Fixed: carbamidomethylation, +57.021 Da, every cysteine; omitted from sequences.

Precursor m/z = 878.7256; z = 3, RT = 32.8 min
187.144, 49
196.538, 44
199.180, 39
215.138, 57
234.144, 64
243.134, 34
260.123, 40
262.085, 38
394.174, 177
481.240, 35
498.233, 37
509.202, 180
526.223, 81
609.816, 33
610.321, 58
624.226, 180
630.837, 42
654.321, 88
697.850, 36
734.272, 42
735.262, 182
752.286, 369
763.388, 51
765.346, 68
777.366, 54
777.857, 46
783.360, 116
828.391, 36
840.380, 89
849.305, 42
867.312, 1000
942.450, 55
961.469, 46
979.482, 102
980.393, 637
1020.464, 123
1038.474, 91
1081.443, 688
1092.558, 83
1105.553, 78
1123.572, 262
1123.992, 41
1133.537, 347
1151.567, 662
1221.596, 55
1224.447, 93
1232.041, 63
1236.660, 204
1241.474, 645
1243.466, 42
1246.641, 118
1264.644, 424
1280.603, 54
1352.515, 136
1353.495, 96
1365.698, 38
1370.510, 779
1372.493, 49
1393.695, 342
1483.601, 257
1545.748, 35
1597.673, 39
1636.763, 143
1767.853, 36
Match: TASEHKEGPTLIECTIDQDDCSK - 99%
Calculated monoisotopic mass: 2633.1585 Da
Mass error: -1.3 ppm
Matched intensity: 85%
Bond coverage: 17 of 22
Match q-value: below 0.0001
Protein: Pyruvate decarboxylase (SMACR_03633, A0A8S9A2M8)
Order not shown by the fragments: T1-S3, E4-H5, P9-T10, S22-K23
Identified fragments:
ion	m/z
TL-CO internal	187.144
TL internal	215.138
y2	234.144
IE internal	243.134
b3	260.123
CT internal	262.085
y3	394.174
y4	509.202
b5	526.223
y5	624.226
b6	654.321
y6-H2O	734.272
y6-NH3	735.262
y6	752.286
b7-H2O	765.346
b14^2	777.366
b7	783.360
b8	840.380
y7-H2O	849.305
y7	867.312
y8	980.393
b10-H2O	1020.464
b10	1038.474
y9	1081.443
a11	1123.572
b11	1151.567
y10-NH3	1224.447
a12	1236.660
y10	1241.474
b12-H2O	1246.641
b12	1264.644
y11-H2O	1352.515
y11-NH3	1353.495
a13	1365.698
y11	1370.510
b13	1393.695
y12	1483.601
b15-H2O	1636.763
b16	1767.853

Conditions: Biological source: Sordaria macrospora. Conditions of this sample: strain: R19027 (wild type); genotype: wild type; genome: PRJNA391581; material: mycelium; time: 7 days; medium: BMM liquid medium; method: trypsin digestion, pH 8. Protease for the digest: trypsin.